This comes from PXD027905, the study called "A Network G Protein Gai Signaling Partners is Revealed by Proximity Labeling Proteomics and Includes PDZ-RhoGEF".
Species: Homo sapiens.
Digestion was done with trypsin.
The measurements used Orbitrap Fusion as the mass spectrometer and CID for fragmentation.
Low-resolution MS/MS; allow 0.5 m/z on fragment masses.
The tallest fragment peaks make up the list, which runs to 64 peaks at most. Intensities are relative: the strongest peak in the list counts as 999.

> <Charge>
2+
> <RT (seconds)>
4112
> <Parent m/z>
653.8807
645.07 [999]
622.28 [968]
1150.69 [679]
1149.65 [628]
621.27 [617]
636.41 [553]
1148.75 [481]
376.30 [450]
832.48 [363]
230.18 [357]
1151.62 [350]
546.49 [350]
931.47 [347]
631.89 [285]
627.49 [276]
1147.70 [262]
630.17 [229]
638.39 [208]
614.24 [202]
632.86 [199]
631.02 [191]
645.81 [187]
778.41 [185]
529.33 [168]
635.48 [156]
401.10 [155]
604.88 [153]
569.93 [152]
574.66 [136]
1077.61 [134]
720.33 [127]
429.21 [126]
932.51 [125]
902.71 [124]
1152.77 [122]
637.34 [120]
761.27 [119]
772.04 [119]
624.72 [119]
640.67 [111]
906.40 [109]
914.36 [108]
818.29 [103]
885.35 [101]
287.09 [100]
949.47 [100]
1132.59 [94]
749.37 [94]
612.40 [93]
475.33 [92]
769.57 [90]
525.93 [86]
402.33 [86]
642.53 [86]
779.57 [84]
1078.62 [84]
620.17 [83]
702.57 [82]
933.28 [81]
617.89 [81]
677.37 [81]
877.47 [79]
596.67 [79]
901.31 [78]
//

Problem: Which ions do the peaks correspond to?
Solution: 376.30 y1 +K[+229.1629], 475.33 y2 +V, 546.49 y3 +A, 677.37 y4 +M, 778.41 y5 +T, 906.40 y6 +Q, 287.09 b1 +[+229.1629]-G, 529.33 b3 +NQ, 832.48 b6 +TMA, 931.47 b7 +V, 612.40 b4-H2O, 645.07 precursor-H2O++, 779.57 y5 13C, 932.51 b7 13C

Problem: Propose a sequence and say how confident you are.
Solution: [+229.1629]-GNQTMAVK[+229.1629]
Est. probability: 99%

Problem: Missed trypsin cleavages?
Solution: The peptide contains none.